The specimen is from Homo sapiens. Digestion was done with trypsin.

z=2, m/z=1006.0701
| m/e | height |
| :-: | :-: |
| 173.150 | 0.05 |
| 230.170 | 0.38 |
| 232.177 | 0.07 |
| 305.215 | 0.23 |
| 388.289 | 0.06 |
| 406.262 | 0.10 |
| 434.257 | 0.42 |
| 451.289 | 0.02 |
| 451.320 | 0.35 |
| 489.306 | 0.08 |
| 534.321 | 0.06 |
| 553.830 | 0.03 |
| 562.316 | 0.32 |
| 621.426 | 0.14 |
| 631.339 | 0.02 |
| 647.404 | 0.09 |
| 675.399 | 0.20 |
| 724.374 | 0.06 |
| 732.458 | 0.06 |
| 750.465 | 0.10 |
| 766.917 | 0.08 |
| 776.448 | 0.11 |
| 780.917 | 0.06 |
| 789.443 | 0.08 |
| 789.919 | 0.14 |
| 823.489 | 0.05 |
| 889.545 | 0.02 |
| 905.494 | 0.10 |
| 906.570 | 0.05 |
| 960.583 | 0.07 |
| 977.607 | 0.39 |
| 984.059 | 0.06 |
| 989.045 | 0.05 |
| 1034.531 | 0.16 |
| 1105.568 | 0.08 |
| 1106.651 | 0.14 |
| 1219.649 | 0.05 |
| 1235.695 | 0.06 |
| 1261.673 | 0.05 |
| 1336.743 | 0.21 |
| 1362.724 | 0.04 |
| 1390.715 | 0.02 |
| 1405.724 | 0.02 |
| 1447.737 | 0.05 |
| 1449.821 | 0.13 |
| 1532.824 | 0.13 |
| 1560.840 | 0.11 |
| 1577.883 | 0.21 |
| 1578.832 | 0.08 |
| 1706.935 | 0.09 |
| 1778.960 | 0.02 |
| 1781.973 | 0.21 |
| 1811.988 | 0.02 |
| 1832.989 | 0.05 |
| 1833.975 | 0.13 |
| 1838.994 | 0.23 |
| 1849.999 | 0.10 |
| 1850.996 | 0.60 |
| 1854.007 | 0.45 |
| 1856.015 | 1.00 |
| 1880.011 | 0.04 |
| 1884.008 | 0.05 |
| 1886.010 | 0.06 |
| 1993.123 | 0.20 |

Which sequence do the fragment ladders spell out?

The precursor ion at m/z 1006.0701 carries charge 2+, so its neutral mass is 2010.126 Da.

y series, C-terminal residue first, counted from water plus a proton (19.018):
y1 451.320: +432.302 = K(+304.21)
y3 621.426: +170.106 = a gap consistent with A + V, or G + L/I
y4 750.465: +129.039 = E
y5 906.570: +156.105 = R
y6 977.607: +71.037 = A
y7 1106.651: +129.044 = E
y8 1235.695: +129.044 = E
y9 1336.743: +101.048 = T
y10 1449.821: +113.078 = L/I
y11 1577.883: +128.062 = Q
Remaining mass between the last y ion and MH+: 433.25 = E with the terminal +304.21

b ladder from the N-terminus, baseline proton = 1.007:
b1 434.257: +433.250 = E with the terminal +304.21
b2 562.316: +128.059 = Q
b3 675.399: +113.083 = L/I
b4 776.448: +101.049 = T
b5 905.494: +129.046 = E
b6 1034.531: +129.037 = E
b7 1105.568: +71.037 = A
b8 1261.673: +156.105 = R
b9 1390.715: +129.042 = E
b10 1447.737: +57.022 = G
b11 1560.840: +113.103 = L/I
What is left from the last b ion to MH+ less water: 432.28 = K(+304.21)

Record: peptide (tmtpro)-EQLTEEAREGIK(tmtpro), matched; mass 2010.124 Da, calculated. The ladders do not distinguish L from I.

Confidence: firm, 99%
Assigned peaks: {"305.215": "whole tag", "406.262": "a1", "434.257": "b1", "451.320": "y1", "489.306": "y6^2", "534.321": "a2", "553.830": "y7^2", "562.316": "b2", "621.426": "y3", "631.339": "b8^2", "647.404": "a3", "675.399": "b3", "724.374": "b10^2", "732.458": "y4-H2O", "750.465": "y4", "776.448": "b4", "780.917": "b11^2", "789.443": "y11^2", "889.545": "y5-NH3", "905.494": "b5", "906.570": "y5", "960.583": "y6-NH3", "977.607": "y6", "1034.531": "b6", "1105.568": "b7", "1106.651": "y7", "1235.695": "y8", "1261.673": "b8", "1336.743": "y9", "1362.724": "a9", "1390.715": "b9", "1447.737": "b10", "1449.821": "y10", "1532.824": "a11", "1560.840": "b11", "1577.883": "y11"}